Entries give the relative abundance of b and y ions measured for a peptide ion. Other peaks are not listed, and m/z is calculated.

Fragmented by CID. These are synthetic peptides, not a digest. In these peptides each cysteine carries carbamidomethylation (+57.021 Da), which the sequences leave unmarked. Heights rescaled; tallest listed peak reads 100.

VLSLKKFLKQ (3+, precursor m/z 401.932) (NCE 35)
    peak 147.076 2 "y1"
    peak 213.160 14 "b2"
    peak 268.166 2 "y4++"
    peak 271.189 4 "b5++"
    peak 332.213 2 "y5++"
    peak 388.255 2 "y3"
    peak 396.261 10 "y6++"
    peak 452.803 3 "y7++"
    peak 496.319 100 "y8++"
    peak 529.360 9 "b9++"
    peak 535.324 3 "y4"
    peak 552.861 23 "y9++"

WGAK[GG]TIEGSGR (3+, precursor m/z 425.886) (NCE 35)
    peak 160.090 1 "y3++"
    peak 175.119 3 "y1"
    peak 232.140 6 "y2"
    peak 244.108 16 "b2"
    peak 253.122 8 "y5++"
    peak 309.664 12 "y6++"
    peak 315.145 4 "b3"
    peak 319.172 9 "y3"
    peak 329.669 2 "b5++"
    peak 360.188 4 "y7++"
    peak 376.194 80 "y4"
    peak 386.211 61 "b6++"
    peak 450.732 34 "b7++"
    peak 479.243 4 "b8++"
    peak 481.257 4 "y8++"
    peak 505.237 100 "y5"
    peak 516.775 7 "y9++"
    peak 522.759 2 "b9++"
    peak 545.286 16 "y10++"
    peak 551.270 1 "b10++"
    peak 557.283 6 "b4"
    peak 618.321 3 "y6"
    peak 658.331 10 "b5"
    peak 719.368 1 "y7"
    peak 771.415 9 "b6"

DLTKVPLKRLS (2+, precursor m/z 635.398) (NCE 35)
    peak 229.118 2 "b2"
    peak 330.166 6 "b3"
    peak 357.237 2 "y6++"
    peak 375.235 3 "y3"
    peak 406.771 2 "y7++"
    peak 458.261 6 "b4"
    peak 470.819 5 "y8++"
    peak 503.330 3 "y4"
    peak 521.343 11 "y9++"
    peak 526.335 3 "b9++"
    peak 557.329 25 "b5"
    peak 577.885 12 "y10++"
    peak 582.877 14 "b10++"
    peak 616.414 3 "y5"
    peak 713.467 100 "y6"
    peak 767.466 1 "b7"
    peak 812.535 26 "y7"
    peak 940.630 5 "y8"
    peak 1041.678 2 "y9"

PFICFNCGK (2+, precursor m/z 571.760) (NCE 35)
    peak 204.134 2 "y2"
    peak 239.608 1 "y4++"
    peak 245.128 45 "b2"
    peak 313.142 1 "y5++"
    peak 358.213 15 "b3"
    peak 364.165 6 "y3"
    peak 393.157 3 "y6++"
    peak 449.699 5 "y7++"
    peak 478.208 15 "y4"
    peak 518.243 14 "b4"
    peak 523.233 9 "y8++"
    peak 625.276 27 "y5"
    peak 665.312 5 "b5"
    peak 779.354 3 "b6"
    peak 785.307 96 "y6"
    peak 898.391 100 "y7"
    peak 939.385 3 "b7"
    peak 996.407 3 "b8"
    peak 1045.459 17 "y8"

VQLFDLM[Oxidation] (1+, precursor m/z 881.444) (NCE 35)
    peak 279.137 7 "y2"
    peak 341.218 14 "b3"
    peak 394.164 8 "y3"
    peak 488.287 14 "b4"
    peak 541.233 35 "y4"
    peak 603.314 34 "b5"
    peak 654.317 69 "y5"
    peak 716.398 100 "b6"
    peak 782.375 3 "y6"

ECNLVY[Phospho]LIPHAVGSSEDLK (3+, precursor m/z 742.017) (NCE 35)
    peak 260.197 3 "y2"
    peak 290.081 2 "b2"
    peak 517.208 3 "b4"
    peak 521.762 4 "y10++"
    peak 570.288 49 "y11++"
    peak 591.298 1 "y5"
    peak 616.276 2 "b5"
    peak 626.830 40 "y12++"
    peak 678.330 4 "y6"
    peak 683.372 17 "y13++"
    peak 695.815 3 "b11++"
    peak 735.352 8 "y7"
    peak 773.860 1 "b13++"
    peak 804.887 100 "y14++"
    peak 834.420 3 "y8"
    peak 854.421 88 "y15++"
    peak 859.306 3 "b6"
    peak 905.457 3 "y9"
    peak 910.963 17 "y16++"
    peak 967.985 20 "y17++"
    peak 972.390 3 "b7"
    peak 982.927 2 "b17++"
    peak 1039.469 1 "b18++"
    peak 1085.474 3 "b8"
    peak 1139.569 7 "y11"

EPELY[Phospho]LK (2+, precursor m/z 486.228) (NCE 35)
    peak 147.113 6 "y1"
    peak 227.103 24 "b2"
    peak 260.197 100 "y2"
    peak 373.180 32 "y5++"
    peak 469.229 12 "b4"
    peak 503.227 85 "y3"
    peak 616.311 94 "y4"
    peak 745.353 33 "y5"
    peak 825.343 1 "b6"
    peak 842.406 1 "y6"

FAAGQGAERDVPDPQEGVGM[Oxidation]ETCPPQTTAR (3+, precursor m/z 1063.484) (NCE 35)
    peak 347.171 2 "b4"
    peak 385.711 4 "y7++"
    peak 448.251 5 "y4"
    peak 465.727 1 "y8++"
    peak 475.230 1 "b5"
    peak 673.363 7 "y6"
    peak 682.800 3 "y12++"
    peak 732.331 3 "b8"
    peak 760.845 9 "y14++"
    peak 770.416 100 "y7"
    peak 825.367 8 "y15++"
    peak 834.884 8 "b16++"
    peak 863.395 8 "b17++"
    peak 888.432 3 "b9"
    peak 889.396 2 "y16++"
    peak 912.929 32 "b18++"
    peak 930.446 24 "y8"
    peak 937.922 93 "y17++"
    peak 941.440 6 "b19++"
    peak 1003.459 8 "b10"
    peak 1014.958 5 "b20++"
    peak 1031.494 12 "y9"
    peak 1043.962 92 "y19++"
    peak 1079.479 3 "b21++"
    peak 1093.496 3 "y20++"
    peak 1102.528 75 "b11"
    peak 1130.003 11 "b22++"
    peak 1151.010 2 "y21++"
    peak 1160.536 11 "y10"
    peak 1210.018 58 "b23++"
    peak 1229.060 7 "y22++"
    peak 1258.544 4 "b24++"
    peak 1293.582 4 "y23++"
    peak 1307.572 4 "y11"
    peak 1314.607 46 "b13"
    peak 1357.611 14 "y25++"
    peak 1364.593 31 "y12"
    peak 1371.100 8 "b26++"
    peak 1421.624 5 "b27++"
    peak 1450.151 2 "y27++"
    peak 1463.662 2 "y13"
    peak 1472.148 3 "b28++"
    peak 1485.669 3 "y28++"
    peak 1507.666 5 "b29++"
    peak 1520.683 8 "y14"
    peak 1521.188 7 "y29++"
    peak 1539.719 5 "b15"
    peak 1649.726 2 "y15"
    peak 1668.761 6 "b16"
    peak 1725.783 1 "b17"
    peak 1824.851 4 "b18"

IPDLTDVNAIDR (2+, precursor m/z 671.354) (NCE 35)
    peak 290.146 2 "y2"
    peak 326.171 12 "b3"
    peak 403.230 3 "y3"
    peak 439.255 4 "b4"
    peak 474.267 4 "y4"
    peak 540.303 3 "b5"
    peak 588.310 16 "y5"
    peak 614.812 100 "y11++"
    peak 655.330 8 "b6"
    peak 687.378 18 "y6"
    peak 754.398 3 "b7"
    peak 802.405 24 "y7"
    peak 868.441 1 "b8"
    peak 903.453 40 "y8"
    peak 939.478 2 "b9"
    peak 1016.537 14 "y9"
    peak 1052.562 1 "b10"
    peak 1131.564 21 "y10"
    peak 1167.589 4 "b11"
    peak 1228.617 5 "y11"

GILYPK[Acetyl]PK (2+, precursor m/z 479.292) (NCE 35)
    peak 171.113 10 "b2"
    peak 244.166 3 "y2"
    peak 284.197 28 "b3"
    peak 337.697 1 "y5++"
    peak 394.239 33 "y6++"
    peak 414.271 1 "y3"
    peak 447.260 48 "b4"
    peak 511.324 100 "y4"
    peak 544.313 1 "b5"
    peak 674.387 48 "y5"
    peak 714.419 4 "b6"
    peak 787.471 34 "y6"